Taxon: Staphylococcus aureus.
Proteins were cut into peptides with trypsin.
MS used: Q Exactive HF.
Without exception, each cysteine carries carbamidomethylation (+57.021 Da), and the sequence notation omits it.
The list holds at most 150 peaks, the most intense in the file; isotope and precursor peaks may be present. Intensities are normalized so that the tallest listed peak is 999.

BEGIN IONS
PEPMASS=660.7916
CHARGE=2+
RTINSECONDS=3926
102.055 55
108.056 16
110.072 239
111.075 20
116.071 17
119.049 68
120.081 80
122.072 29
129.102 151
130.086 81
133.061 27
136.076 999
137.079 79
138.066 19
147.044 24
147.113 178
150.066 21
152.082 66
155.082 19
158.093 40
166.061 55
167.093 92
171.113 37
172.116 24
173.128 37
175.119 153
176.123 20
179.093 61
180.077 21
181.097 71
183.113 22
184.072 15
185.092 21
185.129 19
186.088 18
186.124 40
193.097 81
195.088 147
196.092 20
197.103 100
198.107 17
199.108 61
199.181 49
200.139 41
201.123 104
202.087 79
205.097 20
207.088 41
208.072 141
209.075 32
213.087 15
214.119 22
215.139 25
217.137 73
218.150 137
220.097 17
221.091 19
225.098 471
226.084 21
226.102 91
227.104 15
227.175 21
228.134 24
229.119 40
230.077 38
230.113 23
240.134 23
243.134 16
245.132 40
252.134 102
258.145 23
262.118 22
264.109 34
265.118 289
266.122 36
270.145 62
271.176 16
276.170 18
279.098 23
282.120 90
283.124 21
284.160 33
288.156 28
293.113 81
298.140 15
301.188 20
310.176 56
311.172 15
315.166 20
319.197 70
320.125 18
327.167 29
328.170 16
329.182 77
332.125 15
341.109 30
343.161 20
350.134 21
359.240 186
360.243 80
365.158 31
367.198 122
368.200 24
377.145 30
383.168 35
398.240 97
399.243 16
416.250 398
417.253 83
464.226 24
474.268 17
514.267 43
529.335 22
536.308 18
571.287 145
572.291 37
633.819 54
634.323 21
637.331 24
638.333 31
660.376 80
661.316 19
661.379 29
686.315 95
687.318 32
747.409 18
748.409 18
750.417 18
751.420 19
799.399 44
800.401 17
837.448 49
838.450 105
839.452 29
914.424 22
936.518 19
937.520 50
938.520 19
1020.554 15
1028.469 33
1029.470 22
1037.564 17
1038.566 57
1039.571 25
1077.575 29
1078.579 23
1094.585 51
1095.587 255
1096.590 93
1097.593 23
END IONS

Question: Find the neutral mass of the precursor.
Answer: A neutral mass of 1319.569 Da follows from (m/z − 1.00728) × 2.

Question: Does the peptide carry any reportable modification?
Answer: No, nothing to report.

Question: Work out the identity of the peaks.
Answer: y1 +K (147.11), y2 +Y (310.18), y3 +G (367.20), y4 +F (514.27), y5 +G (571.29), y6 +D (686.32), y7 +I (799.40), y8 +D (914.42), y9 +N (1028.47), b2 +YE (293.11), y1-18 (129.10), y1-17 (130.09), a2 (265.12), internal GFG (262.12), internal DGF (320.13), internal NDI (343.16), internal DGFG (377.15), imm. E (102.06), imm. F (120.08), imm. Y (136.08), imm. Y isotope (137.08), a2 isotope (266.12), y3 isotope (368.20), y5 isotope (572.29), y6 isotope (687.32), y7 isotope (800.40), y9 isotope (1029.47)

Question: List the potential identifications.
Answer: YENDIDGFGYK, 99%
Further peaks fit a co-eluting peptide: SHGTVSIYDALR [z=2] - y1 (175.12), b2 (225.10), b3 (282.12), y3 (359.24), b4 (383.17), y4 (474.27), y5 (637.33), y6 (750.42), y7 (837.45), y8 (936.52), y9 (1037.56), y10 (1094.59)